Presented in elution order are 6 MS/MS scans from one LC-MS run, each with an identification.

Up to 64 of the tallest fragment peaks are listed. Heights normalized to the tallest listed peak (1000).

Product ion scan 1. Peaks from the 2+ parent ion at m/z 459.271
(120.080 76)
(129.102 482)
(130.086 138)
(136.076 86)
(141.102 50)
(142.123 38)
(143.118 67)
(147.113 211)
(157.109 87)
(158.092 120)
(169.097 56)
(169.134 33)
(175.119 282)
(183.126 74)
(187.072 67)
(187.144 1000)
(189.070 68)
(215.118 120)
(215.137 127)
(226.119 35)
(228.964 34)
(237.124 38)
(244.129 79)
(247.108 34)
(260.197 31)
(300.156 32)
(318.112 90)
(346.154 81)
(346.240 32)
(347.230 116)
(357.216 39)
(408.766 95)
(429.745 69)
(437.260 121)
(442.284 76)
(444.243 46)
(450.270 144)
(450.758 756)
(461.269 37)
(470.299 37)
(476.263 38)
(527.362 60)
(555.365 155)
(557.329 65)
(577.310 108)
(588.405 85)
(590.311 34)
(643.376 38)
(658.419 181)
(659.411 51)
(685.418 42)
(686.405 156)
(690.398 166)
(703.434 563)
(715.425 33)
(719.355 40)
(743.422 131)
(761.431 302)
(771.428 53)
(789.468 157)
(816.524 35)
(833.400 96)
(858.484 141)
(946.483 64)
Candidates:
  RALTIMGR | 99%
Calculated monoisotopic mass: 916.5277 Da; Backbone bonds with an ion: 7 of 7; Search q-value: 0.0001; Residues whose order the peaks leave open: none
Fragment annotation:
(120.080 76) unassigned
(129.102 482) unassigned
(130.086 138) unassigned
(136.076 86) unassigned
(141.102 50) unassigned
(142.123 38) unassigned
(143.118 67) unassigned
(147.113 211) unassigned
(157.109 87) y1-H2O
(158.092 120) y1-NH3
(169.097 56) unassigned
(169.134 33) unassigned
(175.119 282) y1
(183.126 74) unassigned
(187.072 67) unassigned
(187.144 1000) unassigned
(189.070 68) unassigned
(215.118 120) y2-NH3
(215.137 127) unassigned
(226.119 35) unassigned
(228.964 34) unassigned
(237.124 38) unassigned
(244.129 79) unassigned
(247.108 34) unassigned
(260.197 31) unassigned
(300.156 32) unassigned
(318.112 90) unassigned
(346.154 81) y3-NH3
(346.240 32) unassigned
(347.230 116) unassigned
(357.216 39) unassigned
(408.766 95) unassigned
(429.745 69) unassigned
(437.260 121) unassigned
(442.284 76) b4
(444.243 46) unassigned
(450.270 144) precursor-H2O++
(450.758 756) precursor-NH3++
(461.269 37) unassigned
(470.299 37) unassigned
(476.263 38) y4
(527.362 60) a5
(555.365 155) b5
(557.329 65) unassigned
(577.310 108) y5
(588.405 85) unassigned
(590.311 34) unassigned
(643.376 38) unassigned
(658.419 181) unassigned
(659.411 51) unassigned
(685.418 42) unassigned
(686.405 156) b6
(690.398 166) y6
(703.434 563) unassigned
(715.425 33) a7
(719.355 40) unassigned
(743.422 131) b7
(761.431 302) y7
(771.428 53) unassigned
(789.468 157) unassigned
(816.524 35) unassigned
(833.400 96) unassigned
(858.484 141) unassigned
(946.483 64) unassigned
Likely interfering peptide: MGEIINEEDAKK, charge 3, m/z 459.56; its peaks: y1 147.113 | b2 189.070 | b3 318.112 | y4 461.269 | y5 590.311 | y6 719.355 | y7 833.400 | y8 946.483

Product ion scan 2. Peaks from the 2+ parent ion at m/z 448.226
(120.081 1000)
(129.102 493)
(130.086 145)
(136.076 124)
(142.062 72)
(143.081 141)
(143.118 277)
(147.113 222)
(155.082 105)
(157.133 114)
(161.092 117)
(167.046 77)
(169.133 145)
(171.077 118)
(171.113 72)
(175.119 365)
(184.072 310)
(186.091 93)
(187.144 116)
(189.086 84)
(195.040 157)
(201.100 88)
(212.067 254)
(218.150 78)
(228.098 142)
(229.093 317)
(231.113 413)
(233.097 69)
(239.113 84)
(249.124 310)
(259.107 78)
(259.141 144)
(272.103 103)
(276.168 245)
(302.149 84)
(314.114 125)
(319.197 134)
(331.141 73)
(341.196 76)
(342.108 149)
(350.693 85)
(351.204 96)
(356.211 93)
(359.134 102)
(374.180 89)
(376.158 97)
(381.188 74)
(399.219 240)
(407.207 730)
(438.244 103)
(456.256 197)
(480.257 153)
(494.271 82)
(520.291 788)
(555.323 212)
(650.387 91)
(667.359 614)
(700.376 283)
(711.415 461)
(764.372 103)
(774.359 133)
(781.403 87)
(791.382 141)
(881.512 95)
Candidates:
  NNFLMTR | 99%
Calculated monoisotopic mass: 894.4382 Da; Backbone bonds with an ion: 6 of 6; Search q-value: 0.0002; Residues whose order the peaks leave open: none
Fragment annotation:
(120.081 1000) immonium F
(129.102 493) unassigned
(130.086 145) unassigned
(136.076 124) unassigned
(142.062 72) unassigned
(143.081 141) unassigned
(143.118 277) unassigned
(147.113 222) unassigned
(155.082 105) unassigned
(157.133 114) unassigned
(161.092 117) unassigned
(167.046 77) unassigned
(169.133 145) unassigned
(171.077 118) unassigned
(171.113 72) unassigned
(175.119 365) y1
(184.072 310) unassigned
(186.091 93) unassigned
(187.144 116) unassigned
(189.086 84) unassigned
(195.040 157) unassigned
(201.100 88) a2
(212.067 254) b2-NH3
(218.150 78) unassigned
(228.098 142) unassigned
(229.093 317) b2
(231.113 413) unassigned
(233.097 69) unassigned
(239.113 84) unassigned
(249.124 310) unassigned
(259.107 78) unassigned
(259.141 144) y2-NH3
(272.103 103) unassigned
(276.168 245) y2
(302.149 84) unassigned
(314.114 125) unassigned
(319.197 134) unassigned
(331.141 73) unassigned
(341.196 76) unassigned
(342.108 149) unassigned
(350.693 85) unassigned
(351.204 96) unassigned
(356.211 93) unassigned
(359.134 102) b3-NH3
(374.180 89) unassigned
(376.158 97) b3
(381.188 74) unassigned
(399.219 240) unassigned
(407.207 730) y3
(438.244 103) unassigned
(456.256 197) unassigned
(480.257 153) unassigned
(494.271 82) unassigned
(520.291 788) y4
(555.323 212) unassigned
(650.387 91) unassigned
(667.359 614) y5
(700.376 283) unassigned
(711.415 461) unassigned
(764.372 103) y6-NH3
(774.359 133) unassigned
(781.403 87) y6
(791.382 141) unassigned
(881.512 95) unassigned

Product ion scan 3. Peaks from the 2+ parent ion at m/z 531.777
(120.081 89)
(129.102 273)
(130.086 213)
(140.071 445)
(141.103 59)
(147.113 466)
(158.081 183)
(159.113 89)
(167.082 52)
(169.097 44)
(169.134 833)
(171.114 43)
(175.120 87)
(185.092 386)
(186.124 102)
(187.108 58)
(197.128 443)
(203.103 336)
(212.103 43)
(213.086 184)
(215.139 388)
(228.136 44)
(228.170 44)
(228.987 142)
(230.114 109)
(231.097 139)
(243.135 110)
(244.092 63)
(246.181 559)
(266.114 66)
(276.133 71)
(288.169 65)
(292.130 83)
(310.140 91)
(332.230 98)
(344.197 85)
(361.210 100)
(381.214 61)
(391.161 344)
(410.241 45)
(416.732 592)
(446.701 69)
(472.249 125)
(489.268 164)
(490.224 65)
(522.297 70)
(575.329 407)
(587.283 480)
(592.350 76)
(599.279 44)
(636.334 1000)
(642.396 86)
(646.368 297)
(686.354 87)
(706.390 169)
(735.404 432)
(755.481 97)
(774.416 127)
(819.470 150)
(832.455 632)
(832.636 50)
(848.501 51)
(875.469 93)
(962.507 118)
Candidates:
  ETPVFQDVK | 99%
Calculated monoisotopic mass: 1061.5393 Da; Backbone bonds with an ion: 7 of 8; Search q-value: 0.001; Residues whose order the peaks leave open: E1-T2
Fragment annotation:
(120.081 89) immonium F
(129.102 273) y1-H2O
(130.086 213) y1-NH3
(140.071 445) unassigned
(141.103 59) unassigned
(147.113 466) y1
(158.081 183) unassigned
(159.113 89) unassigned
(167.082 52) unassigned
(169.097 44) unassigned
(169.134 833) int PV-CO
(171.114 43) unassigned
(175.120 87) unassigned
(185.092 386) unassigned
(186.124 102) unassigned
(187.108 58) unassigned
(197.128 443) int PV
(203.103 336) a2
(212.103 43) unassigned
(213.086 184) b2-H2O
(215.139 388) unassigned
(228.136 44) unassigned
(228.170 44) y2-H2O
(228.987 142) unassigned
(230.114 109) unassigned
(231.097 139) b2
(243.135 110) unassigned
(244.092 63) int QD
(246.181 559) y2
(266.114 66) unassigned
(276.133 71) int FQ
(288.169 65) unassigned
(292.130 83) unassigned
(310.140 91) b3-H2O
(332.230 98) unassigned
(344.197 85) int PVF
(361.210 100) y3
(381.214 61) unassigned
(391.161 344) int FQD
(410.241 45) unassigned
(416.732 592) y7++
(446.701 69) unassigned
(472.249 125) unassigned
(489.268 164) y4
(490.224 65) unassigned
(522.297 70) unassigned
(575.329 407) unassigned
(587.283 480) int PVFQD
(592.350 76) unassigned
(599.279 44) unassigned
(636.334 1000) y5
(642.396 86) unassigned
(646.368 297) unassigned
(686.354 87) int PVFQDV
(706.390 169) unassigned
(735.404 432) y6
(755.481 97) unassigned
(774.416 127) unassigned
(819.470 150) unassigned
(832.455 632) y7
(832.636 50) unassigned
(848.501 51) unassigned
(875.469 93) unassigned
(962.507 118) unassigned

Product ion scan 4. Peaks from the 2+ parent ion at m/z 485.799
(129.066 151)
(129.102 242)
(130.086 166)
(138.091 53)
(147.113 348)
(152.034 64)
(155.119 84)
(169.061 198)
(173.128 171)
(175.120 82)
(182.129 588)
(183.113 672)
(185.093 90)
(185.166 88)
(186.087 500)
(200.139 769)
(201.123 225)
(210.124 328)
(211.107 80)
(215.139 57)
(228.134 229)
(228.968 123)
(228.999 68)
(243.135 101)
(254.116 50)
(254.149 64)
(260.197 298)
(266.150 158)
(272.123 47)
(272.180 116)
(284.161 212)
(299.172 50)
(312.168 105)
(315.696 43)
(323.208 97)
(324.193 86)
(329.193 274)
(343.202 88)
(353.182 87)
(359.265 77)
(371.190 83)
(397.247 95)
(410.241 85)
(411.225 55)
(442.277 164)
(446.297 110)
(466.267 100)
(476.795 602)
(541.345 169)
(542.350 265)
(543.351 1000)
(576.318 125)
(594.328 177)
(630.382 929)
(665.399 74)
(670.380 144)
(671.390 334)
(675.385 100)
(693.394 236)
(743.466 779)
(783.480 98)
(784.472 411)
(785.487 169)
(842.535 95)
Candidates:
  QVISPSVLK | 99%
Calculated monoisotopic mass: 969.5859 Da; Backbone bonds with an ion: 8 of 8; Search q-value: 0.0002; Residues whose order the peaks leave open: none
Fragment annotation:
(129.066 151) unassigned
(129.102 242) y1-H2O
(130.086 166) y1-NH3
(138.091 53) unassigned
(147.113 348) y1
(152.034 64) unassigned
(155.119 84) unassigned
(169.061 198) unassigned
(173.128 171) int IS-CO
(175.120 82) unassigned
(182.129 588) unassigned
(183.113 672) int IS-H2O
(185.093 90) int SP
(185.166 88) unassigned
(186.087 500) unassigned
(200.139 769) a2
(201.123 225) int IS
(210.124 328) b2-H2O
(211.107 80) b2-NH3
(215.139 57) y4-NH3++
(228.134 229) b2
(228.968 123) unassigned
(228.999 68) unassigned
(243.135 101) unassigned
(254.116 50) unassigned
(254.149 64) unassigned
(260.197 298) y2
(266.150 158) int PSV-H2O
(272.123 47) int SPS
(272.180 116) y5++
(284.161 212) int PSV
(299.172 50) unassigned
(312.168 105) unassigned
(315.696 43) y6++
(323.208 97) b3-H2O
(324.193 86) b3-NH3
(329.193 274) unassigned
(343.202 88) unassigned
(353.182 87) unassigned
(359.265 77) y3
(371.190 83) int SPSV
(397.247 95) int VISP
(410.241 85) b4-H2O
(411.225 55) b4-NH3
(442.277 164) unassigned
(446.297 110) y4
(466.267 100) unassigned
(476.795 602) precursor-H2O++
(541.345 169) unassigned
(542.350 265) unassigned
(543.351 1000) y5
(576.318 125) unassigned
(594.328 177) b6-H2O
(630.382 929) y6
(665.399 74) unassigned
(670.380 144) unassigned
(671.390 334) unassigned
(675.385 100) unassigned
(693.394 236) b7-H2O
(743.466 779) y7
(783.480 98) unassigned
(784.472 411) unassigned
(785.487 169) unassigned
(842.535 95) y8

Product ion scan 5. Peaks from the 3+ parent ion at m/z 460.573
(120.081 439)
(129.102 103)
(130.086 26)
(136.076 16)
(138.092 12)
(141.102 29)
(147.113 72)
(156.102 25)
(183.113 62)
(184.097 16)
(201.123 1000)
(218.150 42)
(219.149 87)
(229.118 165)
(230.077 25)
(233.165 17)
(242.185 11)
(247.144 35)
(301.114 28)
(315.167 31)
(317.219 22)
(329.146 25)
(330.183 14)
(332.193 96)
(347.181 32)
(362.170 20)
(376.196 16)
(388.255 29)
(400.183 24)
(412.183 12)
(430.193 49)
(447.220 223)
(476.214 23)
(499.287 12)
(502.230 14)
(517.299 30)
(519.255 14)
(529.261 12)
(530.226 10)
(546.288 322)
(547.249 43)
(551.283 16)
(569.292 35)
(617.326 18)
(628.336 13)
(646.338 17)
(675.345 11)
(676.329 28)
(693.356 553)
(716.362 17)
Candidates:
  ESLKEFEEAGIK | 90%
Calculated monoisotopic mass: 1378.6980 Da; Backbone bonds with an ion: 5 of 11; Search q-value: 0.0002; Residues whose order the peaks leave open: E1-F6, G10-I11
Fragment annotation:
(120.081 439) immonium F
(129.102 103) y1-H2O
(130.086 26) y1-NH3
(136.076 16) unassigned
(138.092 12) unassigned
(141.102 29) unassigned
(147.113 72) y1
(156.102 25) unassigned
(183.113 62) unassigned
(184.097 16) unassigned
(201.123 1000) unassigned
(218.150 42) unassigned
(219.149 87) unassigned
(229.118 165) unassigned
(230.077 25) unassigned
(233.165 17) unassigned
(242.185 11) y2-H2O
(247.144 35) unassigned
(301.114 28) unassigned
(315.167 31) unassigned
(317.219 22) y3
(329.146 25) unassigned
(330.183 14) unassigned
(332.193 96) unassigned
(347.181 32) unassigned
(362.170 20) unassigned
(376.196 16) unassigned
(388.255 29) y4
(400.183 24) unassigned
(412.183 12) unassigned
(430.193 49) unassigned
(447.220 223) unassigned
(476.214 23) unassigned
(499.287 12) y5-H2O
(502.230 14) unassigned
(517.299 30) y5
(519.255 14) unassigned
(529.261 12) unassigned
(530.226 10) unassigned
(546.288 322) unassigned
(547.249 43) unassigned
(551.283 16) unassigned
(569.292 35) b5-H2O
(617.326 18) y11-NH3++
(628.336 13) y6-H2O
(646.338 17) y6
(675.345 11) unassigned
(676.329 28) unassigned
(693.356 553) unassigned
(716.362 17) b6-H2O

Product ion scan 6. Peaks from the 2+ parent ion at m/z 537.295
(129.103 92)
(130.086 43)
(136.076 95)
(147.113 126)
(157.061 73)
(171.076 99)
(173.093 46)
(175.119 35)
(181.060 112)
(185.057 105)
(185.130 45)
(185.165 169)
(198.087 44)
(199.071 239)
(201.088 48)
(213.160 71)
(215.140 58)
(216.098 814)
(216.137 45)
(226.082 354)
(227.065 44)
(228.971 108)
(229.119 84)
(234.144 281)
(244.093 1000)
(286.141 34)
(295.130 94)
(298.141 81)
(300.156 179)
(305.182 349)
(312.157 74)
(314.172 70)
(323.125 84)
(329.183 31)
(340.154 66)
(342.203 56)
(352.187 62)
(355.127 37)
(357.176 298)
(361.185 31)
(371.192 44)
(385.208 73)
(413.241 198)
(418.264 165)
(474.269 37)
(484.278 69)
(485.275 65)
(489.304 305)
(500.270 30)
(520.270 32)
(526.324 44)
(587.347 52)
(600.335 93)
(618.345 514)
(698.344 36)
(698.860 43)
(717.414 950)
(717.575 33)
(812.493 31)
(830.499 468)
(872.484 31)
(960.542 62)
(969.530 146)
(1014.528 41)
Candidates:
  NEIVEALASK | 99%
Calculated monoisotopic mass: 1072.5764 Da; Backbone bonds with an ion: 8 of 9; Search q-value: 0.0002; Residues whose order the peaks leave open: N1-E2
Fragment annotation:
(129.103 92) y1-H2O
(130.086 43) y1-NH3
(136.076 95) unassigned
(147.113 126) y1
(157.061 73) unassigned
(171.076 99) unassigned
(173.093 46) int EA-CO
(175.119 35) unassigned
(181.060 112) unassigned
(185.057 105) unassigned
(185.130 45) int AL
(185.165 169) int IV-CO
(198.087 44) unassigned
(199.071 239) unassigned
(201.088 48) int EA
(213.160 71) int IV
(215.140 58) unassigned
(216.098 814) a2
(216.137 45) y2-H2O
(226.082 354) b2-H2O
(227.065 44) b2-NH3
(228.971 108) unassigned
(229.119 84) int VE
(234.144 281) y2
(244.093 1000) b2
(286.141 34) unassigned
(295.130 94) unassigned
(298.141 81) unassigned
(300.156 179) int VEA
(305.182 349) y3
(312.157 74) unassigned
(314.172 70) int EAL
(323.125 84) unassigned
(329.183 31) a3
(340.154 66) b3-NH3
(342.203 56) int EIV
(352.187 62) unassigned
(355.127 37) unassigned
(357.176 298) b3
(361.185 31) unassigned
(371.192 44) unassigned
(385.208 73) int EALA
(413.241 198) int IVEA
(418.264 165) y4
(474.269 37) unassigned
(484.278 69) unassigned
(485.275 65) unassigned
(489.304 305) y5
(500.270 30) unassigned
(520.270 32) unassigned
(526.324 44) unassigned
(587.347 52) unassigned
(600.335 93) y6-H2O
(618.345 514) y6
(698.344 36) unassigned
(698.860 43) unassigned
(717.414 950) y7
(717.575 33) unassigned
(812.493 31) y8-H2O
(830.499 468) y8
(872.484 31) unassigned
(960.542 62) unassigned
(969.530 146) unassigned
(1014.528 41) unassigned

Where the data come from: The sample: organism: Metallosphaera javensis; material: whole cells; treatment: none (host monoculture). Enzyme: trypsin. For these measurements the instrument was Orbitrap Exploris 480 and fragmentation was done by HCD.